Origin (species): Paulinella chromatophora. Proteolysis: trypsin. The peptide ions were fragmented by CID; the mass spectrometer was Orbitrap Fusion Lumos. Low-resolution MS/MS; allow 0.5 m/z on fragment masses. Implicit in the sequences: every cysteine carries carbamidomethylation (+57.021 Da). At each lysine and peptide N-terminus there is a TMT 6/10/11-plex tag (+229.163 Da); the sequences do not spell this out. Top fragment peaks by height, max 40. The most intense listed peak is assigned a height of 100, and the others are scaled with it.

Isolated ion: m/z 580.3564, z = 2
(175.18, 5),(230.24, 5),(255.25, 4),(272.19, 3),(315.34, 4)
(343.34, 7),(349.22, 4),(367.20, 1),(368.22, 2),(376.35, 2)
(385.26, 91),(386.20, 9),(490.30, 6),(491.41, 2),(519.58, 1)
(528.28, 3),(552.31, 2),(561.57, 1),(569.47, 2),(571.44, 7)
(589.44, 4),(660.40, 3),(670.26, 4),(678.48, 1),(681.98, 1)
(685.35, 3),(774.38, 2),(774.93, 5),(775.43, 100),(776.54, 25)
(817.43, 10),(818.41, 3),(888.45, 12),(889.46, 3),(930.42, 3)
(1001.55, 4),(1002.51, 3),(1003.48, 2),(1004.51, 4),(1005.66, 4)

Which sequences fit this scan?
LFVADLPR
Conf.: 99%
Also possible: none

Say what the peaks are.
y1 at 175.18; y2 at 272.19; y3 at 385.26; y6 at 670.26; y7 at 817.43; b1 at 343.34; b2 at 490.30; b3 at 589.44; b4 at 660.40; b5 at 775.43; b6 at 888.45; y3-H2O at 367.20; y3-NH3 at 368.22; a1 at 315.34; y3 M+1 at 386.20; b2 M+1 at 491.41; b5 M+1 at 776.54; y7 M+1 at 818.41; b6 M+1 at 889.46

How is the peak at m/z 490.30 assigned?
m/z 490.30 = b2; the first 2 residues (LF), charge 1+.

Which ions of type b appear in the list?
b1, b2, b3, b4, b5 and b6.

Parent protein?
Histidine phosphotransferase (PCC_0621, B1X529), residues 51 to 58 (shared; other genes: 2).